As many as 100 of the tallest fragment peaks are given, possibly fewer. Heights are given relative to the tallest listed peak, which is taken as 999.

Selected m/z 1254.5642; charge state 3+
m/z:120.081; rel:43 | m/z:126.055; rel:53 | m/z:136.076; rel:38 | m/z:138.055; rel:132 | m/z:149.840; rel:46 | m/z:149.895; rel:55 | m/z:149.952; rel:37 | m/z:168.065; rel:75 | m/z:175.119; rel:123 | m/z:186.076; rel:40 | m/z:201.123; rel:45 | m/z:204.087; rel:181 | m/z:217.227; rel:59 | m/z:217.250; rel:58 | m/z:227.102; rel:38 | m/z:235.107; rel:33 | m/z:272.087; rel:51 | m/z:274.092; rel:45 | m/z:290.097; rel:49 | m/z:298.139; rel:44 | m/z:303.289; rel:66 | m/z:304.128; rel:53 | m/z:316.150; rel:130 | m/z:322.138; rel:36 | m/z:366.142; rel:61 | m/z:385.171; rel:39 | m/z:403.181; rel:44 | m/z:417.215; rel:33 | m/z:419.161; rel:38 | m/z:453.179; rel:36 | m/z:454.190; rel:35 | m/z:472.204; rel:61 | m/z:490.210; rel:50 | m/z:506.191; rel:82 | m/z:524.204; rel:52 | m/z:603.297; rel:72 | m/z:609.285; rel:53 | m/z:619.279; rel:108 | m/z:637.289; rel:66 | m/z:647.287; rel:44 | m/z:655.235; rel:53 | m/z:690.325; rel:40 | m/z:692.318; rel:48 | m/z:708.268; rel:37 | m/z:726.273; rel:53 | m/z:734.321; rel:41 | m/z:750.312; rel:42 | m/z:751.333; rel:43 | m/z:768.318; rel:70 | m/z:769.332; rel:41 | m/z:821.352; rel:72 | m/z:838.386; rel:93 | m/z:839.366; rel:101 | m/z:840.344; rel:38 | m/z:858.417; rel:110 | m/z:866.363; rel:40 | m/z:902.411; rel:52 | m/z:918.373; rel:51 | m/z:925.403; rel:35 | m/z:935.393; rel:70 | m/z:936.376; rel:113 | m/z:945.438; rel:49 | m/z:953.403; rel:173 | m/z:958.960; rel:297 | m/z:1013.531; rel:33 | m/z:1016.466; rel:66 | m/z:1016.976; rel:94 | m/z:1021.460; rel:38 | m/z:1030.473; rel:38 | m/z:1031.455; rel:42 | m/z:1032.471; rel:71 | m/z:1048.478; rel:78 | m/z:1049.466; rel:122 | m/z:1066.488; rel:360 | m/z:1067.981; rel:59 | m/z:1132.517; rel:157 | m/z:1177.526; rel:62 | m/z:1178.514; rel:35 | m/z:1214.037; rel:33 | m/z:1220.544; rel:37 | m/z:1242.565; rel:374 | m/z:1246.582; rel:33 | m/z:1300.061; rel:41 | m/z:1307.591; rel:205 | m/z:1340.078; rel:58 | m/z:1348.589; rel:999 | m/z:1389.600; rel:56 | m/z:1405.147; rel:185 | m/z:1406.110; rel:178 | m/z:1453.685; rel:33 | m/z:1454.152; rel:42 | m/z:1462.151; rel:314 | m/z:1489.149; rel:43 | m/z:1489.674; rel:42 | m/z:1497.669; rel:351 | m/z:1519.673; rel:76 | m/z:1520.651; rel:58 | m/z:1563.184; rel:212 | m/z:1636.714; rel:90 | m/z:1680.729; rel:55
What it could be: {"LSDSSFMANLPN(+0.98)GYMTDLQRPDSSTSSPASPAMER": "confident"}
Calculated mass: 3760.6655 Da
Explained intensity: 73%
Bonds covered: 26 of 34
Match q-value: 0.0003
Source protein: Synapsin-3 (SYN3, O14994)
Protein's organism: Homo sapiens
Neutral mass: 3760.671 Da
Order not shown by the fragments: L1-S2, M15-T16, P21-D22, S24-T25, P28-A29, P31-E34
Ions assigned:
120.081	F immonium
136.076	Y immonium
175.119	y1
201.123	b2
235.107	internal SF
272.087	internal SDS-H2O
290.097	internal SDS
298.139	b3-H2O
304.128	internal SSF-H2O
316.150	b3
322.138	internal SSF
385.171	b4-H2O
403.181	b4
453.179	internal SSFM
472.204	b5-H2O
490.210	b5
603.297	y5
609.285	a6
619.279	b6-H2O
637.289	b6
690.325	y6
750.312	b7-H2O
751.333	y15-H2O^2+
768.318	b7
821.352	b8-H2O
838.386	y16^2+
839.366	b8
858.417	y8
902.411	y17^2+
925.403	a9
935.393	b9-H2O
936.376	b9-NH3
945.438	y9
953.403	b9
958.960	y18^2+
1016.466	y19^2+
1016.976	y19^2+ iso1
1032.471	y10
1048.478	b10-H2O
1049.466	b10-NH3
1066.488	b10
1132.517	y21^2+
1214.037	y22^2+
1220.544	y12
1242.565	y23^2+
1300.061	y24^2+
1307.591	y13
1340.078	y25-NH3^2+
1348.589	y25^2+
1405.147	y26^2+
1462.151	y27^2+
1489.149	y28-NH3^2+
1497.669	y28^2+
1519.673	y15
1563.184	y29^2+
1636.714	y30^2+

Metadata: The sample was prepared from Homo sapiens. Conditions of this sample: material: brain tissue; clinical group: idiopathic Parkinson's disease. Enzymatic digestion was performed using trypsin. The spectra come from Q Exactive HF, and fragmentation was by HCD.